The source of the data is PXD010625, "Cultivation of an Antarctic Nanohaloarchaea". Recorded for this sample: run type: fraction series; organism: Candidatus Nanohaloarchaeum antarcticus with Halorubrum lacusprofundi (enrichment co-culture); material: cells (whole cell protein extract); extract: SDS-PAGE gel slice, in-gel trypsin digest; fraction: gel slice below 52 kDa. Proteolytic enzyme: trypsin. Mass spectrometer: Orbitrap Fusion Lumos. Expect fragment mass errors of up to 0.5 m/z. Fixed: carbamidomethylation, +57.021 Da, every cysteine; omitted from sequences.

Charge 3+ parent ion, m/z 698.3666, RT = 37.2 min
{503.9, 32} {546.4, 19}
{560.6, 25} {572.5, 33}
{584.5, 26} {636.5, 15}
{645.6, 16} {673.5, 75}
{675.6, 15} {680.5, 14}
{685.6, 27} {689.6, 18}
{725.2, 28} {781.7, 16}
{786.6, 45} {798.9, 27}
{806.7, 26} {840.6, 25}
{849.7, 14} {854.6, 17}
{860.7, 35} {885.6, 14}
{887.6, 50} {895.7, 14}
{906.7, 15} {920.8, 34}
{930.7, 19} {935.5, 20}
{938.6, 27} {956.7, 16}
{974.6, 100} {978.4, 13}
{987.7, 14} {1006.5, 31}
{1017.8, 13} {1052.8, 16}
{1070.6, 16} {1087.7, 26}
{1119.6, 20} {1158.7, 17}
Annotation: 572.5 y5; 673.5 y6 +T; 786.6 y7 +L; 887.6 y8 +T; 974.6 y9 +S; 1087.7 y10 +L; 1158.7 y11 +A; 935.5 b8; 1006.5 b9 +A; 503.9 b9^2; 1119.6 b10 +L; 560.6 b10^2
Best match: RGKDMSMEALSTLTGNLLR
How sure: 99%
Other candidates: none found
Modified residues: none
Calculated monoisotopic mass: 2092.0769 Da
Error: +0.5 ppm
Explained intensity: 46%
Cleavages seen: 7 of 18
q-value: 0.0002
Neutral mass: 2092.078 Da